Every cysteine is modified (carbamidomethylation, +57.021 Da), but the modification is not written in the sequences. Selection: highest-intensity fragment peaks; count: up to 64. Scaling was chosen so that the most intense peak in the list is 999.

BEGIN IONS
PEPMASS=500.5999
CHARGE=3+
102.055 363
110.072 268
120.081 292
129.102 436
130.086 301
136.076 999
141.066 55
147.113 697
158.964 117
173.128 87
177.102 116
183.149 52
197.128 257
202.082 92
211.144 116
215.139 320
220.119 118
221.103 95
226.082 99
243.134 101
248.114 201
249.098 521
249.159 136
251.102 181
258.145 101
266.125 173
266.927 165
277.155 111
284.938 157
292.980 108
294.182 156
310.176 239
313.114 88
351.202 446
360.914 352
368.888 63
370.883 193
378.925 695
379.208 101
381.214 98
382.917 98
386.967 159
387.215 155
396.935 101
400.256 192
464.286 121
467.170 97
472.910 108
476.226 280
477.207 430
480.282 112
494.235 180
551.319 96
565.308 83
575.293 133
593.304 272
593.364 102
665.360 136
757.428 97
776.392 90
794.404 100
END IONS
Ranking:
1) QHIDVLENSLGFK (99%)
Modifications: none
Elemental formula: C67H106N18O21
Calculated mass: 1498.7780 Da
Mass error: -0.1 ppm
Matched intensity: 53%
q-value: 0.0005
Neutral mass: 1498.778 Da
Termini: one end was not made by the enzyme
Residues whose order the peaks leave open: Q1-H2
Ion assignments: 147.113 y1 +K; 294.182 y2 +F; 351.202 y3 +G; 464.286 y4 +L; 551.319 y5 +S; 665.360 y6 +N; 794.404 y7 +E; 266.125 b2 +QH; 379.208 b3 +I; 494.235 b4 +D; 593.304 b5 +V; 575.293 b10++; 129.102 y1-H2O; 130.086 y1-NH3; 277.155 y2-NH3; 776.392 y7-H2O; 248.114 b2-H2O; 249.098 b2-NH3; 476.226 b4-H2O; 477.207 b4-NH3; 565.308 a5; 202.082 internal-NS; 215.139 internal-LE-CO; 243.134 internal-LE; 258.145 internal-SLG; 102.055 imm E; 110.072 imm H; 120.081 imm F

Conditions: Sample source (organism): Rattus norvegicus. Sample details: method: nanoLC-MS/MS, data-dependent acquisition, label-free. The protease used was trypsin.